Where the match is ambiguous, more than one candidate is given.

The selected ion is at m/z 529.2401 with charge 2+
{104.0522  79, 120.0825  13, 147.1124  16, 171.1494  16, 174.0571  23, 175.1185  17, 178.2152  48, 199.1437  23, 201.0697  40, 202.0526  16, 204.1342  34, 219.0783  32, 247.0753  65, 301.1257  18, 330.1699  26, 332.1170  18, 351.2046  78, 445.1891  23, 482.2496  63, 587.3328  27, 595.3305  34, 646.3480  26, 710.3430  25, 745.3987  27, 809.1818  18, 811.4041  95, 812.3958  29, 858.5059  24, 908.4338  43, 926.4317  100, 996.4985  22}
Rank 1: MDTDIMFGK, 0.99
Mods: none
Calculated mass: 1056.4620 Da
Error: +3.4 ppm
Explained intensity: 60%
Bonds covered: 8 of 8
Protein match: Uncharacterized protein (I4F81_012578, A0ACC3CJH4)
Protein positions: 462-470
Precursor neutral mass: 1056.466 Da
Marked peaks:
926.4317 → y8
811.4041 → y7
104.0522 → imm M
351.2046 → y3
247.0753 → b2
482.2496 → y4
908.4338 → y8-18
595.3305 → y5
204.1342 → y2
219.0783 → a2
710.3430 → y6
147.1124 → y1
120.0825 → imm F

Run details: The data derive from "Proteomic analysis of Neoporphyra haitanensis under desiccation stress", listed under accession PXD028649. Sampled organism(s): Pyropia haitanensis. Digest: trypsin. Run on Orbitrap Fusion Lumos, fragmented with HCD.